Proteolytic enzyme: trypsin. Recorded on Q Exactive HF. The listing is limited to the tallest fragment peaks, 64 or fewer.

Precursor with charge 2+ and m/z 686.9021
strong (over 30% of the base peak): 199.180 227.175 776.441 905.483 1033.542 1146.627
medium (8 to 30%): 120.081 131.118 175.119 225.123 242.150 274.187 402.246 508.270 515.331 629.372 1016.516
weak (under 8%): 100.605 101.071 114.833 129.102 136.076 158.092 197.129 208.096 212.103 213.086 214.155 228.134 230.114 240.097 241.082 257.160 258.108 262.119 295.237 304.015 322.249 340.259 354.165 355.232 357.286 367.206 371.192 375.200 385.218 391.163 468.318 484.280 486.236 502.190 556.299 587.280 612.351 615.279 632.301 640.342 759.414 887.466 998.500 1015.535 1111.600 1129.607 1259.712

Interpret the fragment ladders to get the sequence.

A neutral mass of 1371.790 Da follows from the precursor at m/z 686.9021 with charge 2+.

Series: y; read from: C-terminus; start: water plus a proton (19.018):
y1 175.119: +156.101 = R
y2 274.187: +99.068 = V
y3 402.246: +128.059 = Q
y4 515.331: +113.085 = L/I
y5 629.372: +114.041 = N
y6 776.441: +147.069 = F
y7 905.483: +129.042 = E
y8 1033.542: +128.059 = Q
y9 1146.627: +113.085 = L/I
y10 1259.712: +113.085 = L/I
Remaining mass between the last y ion and MH+: 113.08 = L/I

b series, read from the N-terminus, beginning at a proton (1.007):
b2 227.175: +226.168 = possibly L/I + L/I
b3 340.259: +113.084 = L/I
b4 468.318: +128.059 = Q

Match = LLLQEFNIQVR, mass (calc.) = 1371.787 Da. The masses do not tell L from I, so that choice is not read from the ladders.

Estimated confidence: confident, 99%
Assignments: immonium Q at 101.071, immonium F at 120.081, y1-NH3+ at 158.092, y1+ at 175.119, a2+ at 199.180, int. LQ-CO at 214.155, b2+ at 227.175, int. NI at 228.134, int. QE-CO at 230.114, int. QE-H2O at 240.097, int. LQ at 242.150, y2-NH3+ at 257.160, int. QE at 258.108, int. FN at 262.119, y2+ at 274.187, b3-H2O+ at 322.249, b3+ at 340.259, int. LLQ at 355.232, int. LQE at 371.192, int. FNI at 375.200, y3-NH3+ at 385.218, int. EFN at 391.163, y3+ at 402.246, b4+ at 468.318, int. LLQE at 484.280, y8-H2O++ at 508.270, y4+ at 515.331, y5-NH3+ at 612.351, y5+ at 629.372, y6-NH3+ at 759.414, y6+ at 776.441, y7-H2O+ at 887.466, y7+ at 905.483, y8-H2O+ at 1015.535, y8-NH3+ at 1016.516, y8+ at 1033.542, y9-NH3+ at 1129.607, y9+ at 1146.627, y10+ at 1259.712